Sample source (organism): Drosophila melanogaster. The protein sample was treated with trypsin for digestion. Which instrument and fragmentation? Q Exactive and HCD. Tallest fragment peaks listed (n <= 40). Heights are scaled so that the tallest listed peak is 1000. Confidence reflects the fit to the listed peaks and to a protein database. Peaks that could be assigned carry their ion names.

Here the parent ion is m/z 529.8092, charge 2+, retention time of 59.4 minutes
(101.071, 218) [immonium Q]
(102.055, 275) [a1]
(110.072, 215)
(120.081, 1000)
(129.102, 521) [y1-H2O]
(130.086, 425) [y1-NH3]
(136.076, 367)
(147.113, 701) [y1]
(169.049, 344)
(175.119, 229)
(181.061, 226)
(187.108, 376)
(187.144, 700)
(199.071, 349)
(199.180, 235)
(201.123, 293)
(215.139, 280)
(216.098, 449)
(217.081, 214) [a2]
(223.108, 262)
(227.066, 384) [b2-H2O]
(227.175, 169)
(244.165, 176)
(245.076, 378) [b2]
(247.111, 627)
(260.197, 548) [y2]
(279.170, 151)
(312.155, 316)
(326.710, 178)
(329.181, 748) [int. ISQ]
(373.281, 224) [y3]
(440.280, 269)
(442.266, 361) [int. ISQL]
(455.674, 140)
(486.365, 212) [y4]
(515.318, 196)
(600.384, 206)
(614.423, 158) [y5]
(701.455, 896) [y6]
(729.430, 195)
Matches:
* EDISQLIIK [99%]
Modifications: none
Elemental formula: C47H83N11O16
Theoretical neutral mass: 1057.6019 Da
Mass error: +1.8 ppm
Explained intensity: 44%
Bonds covered: 7 of 8
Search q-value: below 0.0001
Source protein: General vesicular transport factor p115 (p115, Q9W3N6)
Species: Drosophila melanogaster
Observed mass: 1057.604 Da